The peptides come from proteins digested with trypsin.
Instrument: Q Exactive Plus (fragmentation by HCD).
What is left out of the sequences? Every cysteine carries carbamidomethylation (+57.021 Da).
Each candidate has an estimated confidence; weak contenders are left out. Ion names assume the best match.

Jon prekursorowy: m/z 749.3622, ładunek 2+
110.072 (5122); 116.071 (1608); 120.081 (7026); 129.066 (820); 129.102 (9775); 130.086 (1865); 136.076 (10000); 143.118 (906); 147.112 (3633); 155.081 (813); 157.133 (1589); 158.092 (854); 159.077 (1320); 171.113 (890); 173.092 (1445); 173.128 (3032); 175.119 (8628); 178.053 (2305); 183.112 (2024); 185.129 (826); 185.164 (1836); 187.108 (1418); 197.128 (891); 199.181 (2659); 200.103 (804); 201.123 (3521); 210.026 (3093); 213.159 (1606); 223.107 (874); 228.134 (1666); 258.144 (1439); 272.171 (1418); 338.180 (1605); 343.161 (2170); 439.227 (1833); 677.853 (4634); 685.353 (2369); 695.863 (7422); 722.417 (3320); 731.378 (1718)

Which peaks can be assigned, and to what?
129.066	b2
136.076	immonium Y
158.092	y1-NH3
175.119	y1
200.103	b3
338.180	y2
439.227	y3
722.417	y6

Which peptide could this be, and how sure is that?
AGAM(+15.99)ENWGLITYR 90%; else AGAMENW(+15.99)GLITYR 5%